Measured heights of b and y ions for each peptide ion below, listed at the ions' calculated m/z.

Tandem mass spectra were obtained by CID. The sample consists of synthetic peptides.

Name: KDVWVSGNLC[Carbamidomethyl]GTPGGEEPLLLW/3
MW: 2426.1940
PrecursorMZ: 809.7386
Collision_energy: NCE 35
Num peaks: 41
244.129 2 b2
265.142 1 b4 2+
318.181 39 y2
343.198 4 b3
358.192 7 b6 2+
386.703 3 b7 2+
431.265 13 y3
500.267 9 b9 2+
529.277 10 b4
544.349 8 y4
580.282 27 b10 2+
628.345 54 b5
641.402 37 y5
659.316 60 b12 2+
707.843 280 b13 2+
715.377 20 b6
736.354 53 b14 2+
764.864 34 b15 2+
770.445 22 y6
772.399 46 b7
829.386 15 b16 2+
886.442 11 b8
893.907 31 b17 2+
899.487 20 y7
942.433 24 b18 2+
956.509 15 y8
998.975 53 b19 2+
999.526 55 b9
1013.530 11 y9
1055.517 323 b20 2+
1110.583 76 y10
1112.059 999 b21 2+
1159.556 11 b10
1211.631 4 y11
1216.578 4 b11
1268.652 45 y12
1317.626 14 b12
1414.678 35 b13
1428.683 3 y13
1471.700 5 b14
1712.831 1 y16

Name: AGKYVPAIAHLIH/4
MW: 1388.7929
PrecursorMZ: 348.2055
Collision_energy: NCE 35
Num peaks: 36
129.066 4 b2
129.084 4 b3 2+
156.077 12 y1
210.616 1 b4 2+
235.147 7 y6 3+
257.161 3 b3
260.150 156 b5 2+
260.156 156 y4 2+
269.161 3 y2
291.176 999 y8 3+
295.674 17 y5 2+
308.676 69 b6 2+
324.199 2 y9 3+
336.859 4 b10 3+
352.216 2 y6 2+
374.554 1 b11 3+
378.554 1 y10 3+
382.245 7 y3
387.735 168 y7 2+
400.737 1 b8 2+
412.248 1 b12 3+
420.224 25 b4
421.252 13 y11 3+
436.255 819 b9 2+
436.261 819 y8 2+
440.259 53 y12 3+
504.785 1 b10 2+
519.293 164 b5
519.304 164 y4
561.327 1 b11 2+
567.327 1 y10 2+
590.341 9 y5
616.345 1 b6
687.382 1 b7
703.425 6 y6
774.462 1 y7

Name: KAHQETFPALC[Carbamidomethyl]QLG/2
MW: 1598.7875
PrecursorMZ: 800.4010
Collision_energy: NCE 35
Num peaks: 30
317.182 14 y3
337.198 10 b3
421.711 1 b7 2+
465.257 14 b4
470.238 5 b8 2+
477.213 50 y4
505.756 10 b9 2+
562.298 32 b10 2+
590.297 17 y5
594.299 26 b5
642.314 59 b11 2+
661.334 54 y6
695.347 54 b6
700.835 3 y12 2+
706.343 410 b12 2+
736.354 27 y13 2+
758.387 321 y7
762.885 999 b13 2+
842.416 309 b7
905.455 67 y8
939.468 15 b8
1006.503 16 y9
1010.505 80 b9
1123.589 204 b10
1135.545 14 y10
1263.604 13 y11
1283.620 63 b11
1400.663 24 y12
1411.679 3 b12
1471.700 2 y13

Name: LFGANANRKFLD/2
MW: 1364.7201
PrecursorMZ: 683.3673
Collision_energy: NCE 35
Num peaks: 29
247.129 22 y2
261.160 161 b2
318.181 116 b3
389.218 43 b4
394.197 38 y3
422.725 20 b8 2+
432.240 13 y7 2+
486.772 218 b9 2+
489.262 72 y8 2+
503.261 62 b5
522.292 68 y4
524.780 80 y9 2+
553.291 739 y10 2+
560.307 954 b10 2+
574.298 29 b6
616.849 999 b11 2+
626.825 441 y11 2+
678.393 6 y5
688.341 5 b7
792.436 121 y6
844.442 197 b8
863.473 141 y7
972.537 432 b9
977.516 183 y8
1048.553 25 y9
1105.575 212 y10
1119.606 45 b10
1232.690 1 b11
1252.643 10 y11

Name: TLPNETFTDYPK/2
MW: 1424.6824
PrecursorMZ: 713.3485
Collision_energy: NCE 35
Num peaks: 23
215.139 5 b2
244.166 4 y2
312.192 1 b3
385.690 1 y6 2+
407.229 17 y3
426.235 1 b4
436.213 1 y7 2+
522.256 3 y4
555.277 3 b5
606.283 999 y10 2+
623.304 4 y5
656.325 4 b6
662.825 3 y11 2+
770.372 4 y6
803.393 2 b7
871.420 10 y7
904.441 1 b8
1000.462 4 y8
1019.468 5 b9
1114.505 3 y9
1182.531 6 b10
1211.558 60 y10
1279.584 1 b11